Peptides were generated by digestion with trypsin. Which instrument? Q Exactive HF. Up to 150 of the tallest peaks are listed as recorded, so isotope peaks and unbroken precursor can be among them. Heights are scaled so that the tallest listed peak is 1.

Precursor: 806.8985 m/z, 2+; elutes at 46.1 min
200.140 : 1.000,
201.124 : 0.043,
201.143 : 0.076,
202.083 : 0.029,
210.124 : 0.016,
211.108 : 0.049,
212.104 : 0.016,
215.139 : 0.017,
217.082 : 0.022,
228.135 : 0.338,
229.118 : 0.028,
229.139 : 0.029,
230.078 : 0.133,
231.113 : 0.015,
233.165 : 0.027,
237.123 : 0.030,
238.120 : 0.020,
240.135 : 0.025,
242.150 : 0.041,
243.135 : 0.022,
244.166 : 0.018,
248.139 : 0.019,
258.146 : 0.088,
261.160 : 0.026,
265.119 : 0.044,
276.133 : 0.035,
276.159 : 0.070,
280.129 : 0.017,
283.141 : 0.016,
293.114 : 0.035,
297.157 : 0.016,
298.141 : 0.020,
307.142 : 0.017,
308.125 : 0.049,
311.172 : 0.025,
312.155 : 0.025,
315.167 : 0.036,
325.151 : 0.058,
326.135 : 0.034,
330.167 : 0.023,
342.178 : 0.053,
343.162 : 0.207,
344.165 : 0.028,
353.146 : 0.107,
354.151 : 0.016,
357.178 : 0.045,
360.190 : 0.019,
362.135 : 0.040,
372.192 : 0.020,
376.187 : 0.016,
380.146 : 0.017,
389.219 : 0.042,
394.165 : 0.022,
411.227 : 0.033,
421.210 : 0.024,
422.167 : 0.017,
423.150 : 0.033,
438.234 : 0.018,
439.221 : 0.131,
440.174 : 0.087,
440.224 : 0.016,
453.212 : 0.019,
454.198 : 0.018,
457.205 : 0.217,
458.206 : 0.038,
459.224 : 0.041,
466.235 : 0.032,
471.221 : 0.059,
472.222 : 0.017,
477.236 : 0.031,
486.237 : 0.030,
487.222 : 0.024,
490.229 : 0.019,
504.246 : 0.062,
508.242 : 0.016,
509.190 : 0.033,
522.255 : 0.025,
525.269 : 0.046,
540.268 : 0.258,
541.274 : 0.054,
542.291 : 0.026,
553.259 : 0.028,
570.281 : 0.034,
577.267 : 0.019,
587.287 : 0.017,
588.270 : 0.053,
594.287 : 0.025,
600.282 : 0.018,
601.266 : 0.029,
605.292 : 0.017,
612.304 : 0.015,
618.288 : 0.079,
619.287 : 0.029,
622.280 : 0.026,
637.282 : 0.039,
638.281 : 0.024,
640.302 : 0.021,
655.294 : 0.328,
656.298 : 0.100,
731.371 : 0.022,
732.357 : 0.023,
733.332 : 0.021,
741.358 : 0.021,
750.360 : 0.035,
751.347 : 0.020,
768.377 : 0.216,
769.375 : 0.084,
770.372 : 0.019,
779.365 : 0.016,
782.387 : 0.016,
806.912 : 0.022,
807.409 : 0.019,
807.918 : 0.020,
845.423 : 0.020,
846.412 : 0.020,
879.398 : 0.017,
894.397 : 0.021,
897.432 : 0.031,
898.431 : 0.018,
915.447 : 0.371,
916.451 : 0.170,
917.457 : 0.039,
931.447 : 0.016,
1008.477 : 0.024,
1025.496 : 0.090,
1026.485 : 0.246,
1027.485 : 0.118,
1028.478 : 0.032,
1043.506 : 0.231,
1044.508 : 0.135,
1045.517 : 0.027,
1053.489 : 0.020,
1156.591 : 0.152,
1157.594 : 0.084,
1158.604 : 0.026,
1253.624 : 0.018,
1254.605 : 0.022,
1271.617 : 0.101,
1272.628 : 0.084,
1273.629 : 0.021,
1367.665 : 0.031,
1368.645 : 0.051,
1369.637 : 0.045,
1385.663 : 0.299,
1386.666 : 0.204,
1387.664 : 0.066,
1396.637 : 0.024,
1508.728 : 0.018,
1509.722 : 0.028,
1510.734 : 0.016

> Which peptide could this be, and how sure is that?
- NINDIQFIDTYEK: firm, 99%

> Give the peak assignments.
a2: 200.14
internal DI-CO: 201.12
a2 M+1: 201.14
internal ND-CO: 202.08
b2-H2O: 210.12
b2-NH3: 211.11
internal DT: 217.08
b2: 228.14
internal DI: 229.12
b2 M+1: 229.14
internal ND: 230.08
internal FI-CO: 233.17
internal TY-CO: 237.12
internal IQ: 242.15
internal QF-CO: 248.14
y2-H2O: 258.15
internal FI: 261.16
internal TY: 265.12
internal QF: 276.13
y2: 276.16
internal YE: 293.11
internal IDT-H2O: 312.16
b3-NH3: 325.15
internal IDT: 330.17
b3: 342.18
internal IND: 343.16
internal IND M+1: 344.17
internal DIQ: 357.18
internal DTY-H2O: 362.14
internal FID: 376.19
internal DTY: 380.15
internal IQF: 389.22
internal TYE: 394.17
y3-H2O: 421.21
y3: 439.22
b4-NH3: 440.17
y3 M+1: 440.22
b4: 457.21
b4 M+1: 458.21
internal NDIQ: 471.22
internal NDIQ M+1: 472.22
internal FIDT: 477.24
internal DIQF: 504.25
internal DTYE: 509.19
y8++: 522.26
y4: 540.27
y4 M+1: 541.27
b5-NH3: 553.26
y5-H2O: 637.28
y5-H2O M+1: 638.28
y5: 655.29
y5 M+1: 656.30
y12-NH3++: 741.36
y6-NH3: 751.35
y6: 768.38
y6 M+1: 769.38
y6 M+2: 770.37
b7: 845.42
y7-H2O: 897.43
y7-H2O M+1: 898.43
y7: 915.45
y7 M+1: 916.45
y7 M+2: 917.46
y8-H2O: 1025.50
y8-NH3: 1026.49
y8-NH3 M+1: 1027.49
y8: 1043.51
y8 M+1: 1044.51
y8 M+2: 1045.52
y9: 1156.59
y9 M+1: 1157.59
y9 M+2: 1158.60
y10: 1271.62
y10 M+1: 1272.63
y10 M+2: 1273.63
y11-NH3: 1368.65
y11-NH3 M+1: 1369.64
y11: 1385.66
y11 M+1: 1386.67
y11 M+2: 1387.66